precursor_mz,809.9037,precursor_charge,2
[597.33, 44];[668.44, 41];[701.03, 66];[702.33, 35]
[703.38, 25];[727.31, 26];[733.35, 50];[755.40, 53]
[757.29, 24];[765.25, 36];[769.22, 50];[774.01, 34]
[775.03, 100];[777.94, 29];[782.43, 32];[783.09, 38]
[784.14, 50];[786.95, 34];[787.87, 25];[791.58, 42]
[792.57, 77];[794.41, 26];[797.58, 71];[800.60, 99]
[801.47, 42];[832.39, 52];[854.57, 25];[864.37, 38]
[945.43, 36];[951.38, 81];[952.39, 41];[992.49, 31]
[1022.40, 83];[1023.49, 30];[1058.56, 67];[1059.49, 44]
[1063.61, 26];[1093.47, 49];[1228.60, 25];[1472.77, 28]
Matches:
1. LLADLAASMDDGDIAK (prob. 0.90)
Theoretical neutral mass: 1617.7920 Da; Error: +0.5 ppm; Cleavages seen: 6 of 15; Measured neutral mass: 1617.793 Da; Order not fixed by the main ion series: L1-L5, D10-A15
Peak identities: y7 733.35; y8 +M 864.37; y9 +S 951.38; y10 +A 1022.40; y11 +A 1093.47; b6 597.33; b7 +A 668.44; b8 +S 755.40; b15 1472.77; prec-H2O(2+) 800.60; y9 isotope 952.39; y10 isotope 1023.49

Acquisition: Proteins were subjected to digestion with trypsin. Fragmentation technique: CID. Expect fragment mass errors of up to 0.5 m/z.